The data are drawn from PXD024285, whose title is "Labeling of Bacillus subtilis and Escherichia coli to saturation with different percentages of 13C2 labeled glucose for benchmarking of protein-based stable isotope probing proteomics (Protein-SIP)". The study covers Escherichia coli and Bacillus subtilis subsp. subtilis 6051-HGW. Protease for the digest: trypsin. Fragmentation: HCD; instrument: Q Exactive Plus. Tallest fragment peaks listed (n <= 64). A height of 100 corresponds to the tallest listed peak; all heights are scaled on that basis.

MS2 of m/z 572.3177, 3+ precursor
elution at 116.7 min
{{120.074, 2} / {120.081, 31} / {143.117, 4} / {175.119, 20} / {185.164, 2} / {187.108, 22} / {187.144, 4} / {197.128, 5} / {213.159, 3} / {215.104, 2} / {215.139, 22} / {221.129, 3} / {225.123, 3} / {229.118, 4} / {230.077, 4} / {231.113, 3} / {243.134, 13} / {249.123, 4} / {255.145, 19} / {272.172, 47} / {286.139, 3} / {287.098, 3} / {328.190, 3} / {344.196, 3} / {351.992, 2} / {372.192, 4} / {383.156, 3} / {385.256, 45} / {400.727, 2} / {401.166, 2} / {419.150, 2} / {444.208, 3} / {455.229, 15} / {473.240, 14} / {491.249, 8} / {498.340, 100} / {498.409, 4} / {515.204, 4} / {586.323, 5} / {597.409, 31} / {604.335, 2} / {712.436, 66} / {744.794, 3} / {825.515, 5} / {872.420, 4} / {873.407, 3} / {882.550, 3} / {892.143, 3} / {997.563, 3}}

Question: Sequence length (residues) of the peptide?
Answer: Length: 15 residues.

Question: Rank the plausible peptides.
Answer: ELFTLNDGLDVLIPR 99%

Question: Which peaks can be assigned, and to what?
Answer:
Imm-F: 120.081
y1: 175.119
int VL-CO: 185.164
int DV-CO: 187.108
int VL: 213.159
int DV: 215.104
a2: 215.139
int FT-CO: 221.129
b2-H2O: 225.123
int LD: 229.118
int ND: 230.077
int FT-H2O: 231.113
b2: 243.134
int FT: 249.123
y2-NH3: 255.145
y2: 272.172
int DGL: 286.139
int NDG: 287.098
b3-H2O: 372.192
y3: 385.256
int DGLD: 401.166
int TLND: 444.208
b4-H2O: 473.240
b4: 491.249
y4: 498.340
b5-H2O: 586.323
y5: 597.409
b5: 604.335
y6: 712.436
y7: 825.515
b8-H2O: 872.420
b8-NH3: 873.407
y9: 997.563

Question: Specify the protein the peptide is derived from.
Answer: Gamma-glutamyl phosphate reductase (proA, P39821, Bacillus subtilis), residues 188 to 202.

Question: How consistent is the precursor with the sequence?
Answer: The calculated m/z equals 572.3173; accordingly, the error equals +0.7 ppm.

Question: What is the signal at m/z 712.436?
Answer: For m/z 712.436, the assignment is y6: the last 6 residues (DVLIPR), charge 1+.